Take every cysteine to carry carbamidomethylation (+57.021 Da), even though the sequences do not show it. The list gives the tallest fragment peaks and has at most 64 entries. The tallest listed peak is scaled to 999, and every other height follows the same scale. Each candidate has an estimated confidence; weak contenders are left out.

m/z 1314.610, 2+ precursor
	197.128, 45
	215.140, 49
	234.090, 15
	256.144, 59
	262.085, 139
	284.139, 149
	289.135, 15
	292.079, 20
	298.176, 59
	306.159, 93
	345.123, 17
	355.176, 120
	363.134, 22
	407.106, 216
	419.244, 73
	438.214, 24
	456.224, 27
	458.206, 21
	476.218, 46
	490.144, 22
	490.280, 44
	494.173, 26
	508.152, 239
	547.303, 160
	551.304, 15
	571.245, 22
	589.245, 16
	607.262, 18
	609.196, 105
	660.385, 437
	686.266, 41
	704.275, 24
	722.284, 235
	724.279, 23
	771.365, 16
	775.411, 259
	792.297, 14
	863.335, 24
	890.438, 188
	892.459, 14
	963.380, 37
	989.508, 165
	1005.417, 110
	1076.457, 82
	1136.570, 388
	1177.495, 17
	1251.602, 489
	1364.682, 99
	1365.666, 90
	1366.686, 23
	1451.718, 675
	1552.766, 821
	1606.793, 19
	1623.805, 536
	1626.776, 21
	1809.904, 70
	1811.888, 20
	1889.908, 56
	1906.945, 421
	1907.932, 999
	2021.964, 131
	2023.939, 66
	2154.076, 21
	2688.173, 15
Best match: ITTCMDPWATSIDFVDDLGAIMR
Confidence in the match: 99%
Chemical formula: C114H178N28O37S3 | Theoretical neutral mass: 2627.2070 Da | Share of listed intensity explained: 80% | Bonds covered: 18 of 22 | Protein match: Uncharacterized protein (NEMVEDRAFT_v1g208016, A7S7J3) | Position in protein: 659-681 | Protein's organism: Nematostella vectensis
Fragment assignments: y2 306.159, y3 419.244, y4 490.280, y5 547.303, y6 660.385, y7 775.411, y8 890.438, y9 989.508, y10 1136.570, y11 1251.602, y12 1364.682, y13 1451.718, y14 1552.766, y15 1623.805, y17 1906.945, y18 2021.964, b2 215.140, b4 476.218, b5 607.262, b6 722.284, b8 1005.417, b9 1076.457, b10 1177.495, y2-NH3 289.135, y17-NH3 1889.908, b2-H2O 197.128, b3-H2O 298.176, b4-H2O 458.206, b5-H2O 589.245, b6-H2O 704.275, internal TC-CO 234.090, internal PW-CO 256.144, internal TC 262.085, internal PW 284.139, internal CM 292.079, internal TTC-H2O 345.123, internal PWA 355.176, internal TTC 363.134, internal CMD 407.106, internal PWAT 456.224, internal TTCM 494.173, internal TCMD 508.152

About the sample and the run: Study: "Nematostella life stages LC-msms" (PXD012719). The specimen is from Nematostella vectensis. The proteins underwent trypsin digestion. The measurements were made on Q Exactive. Note that fragments of known charge are reported as if singly charged.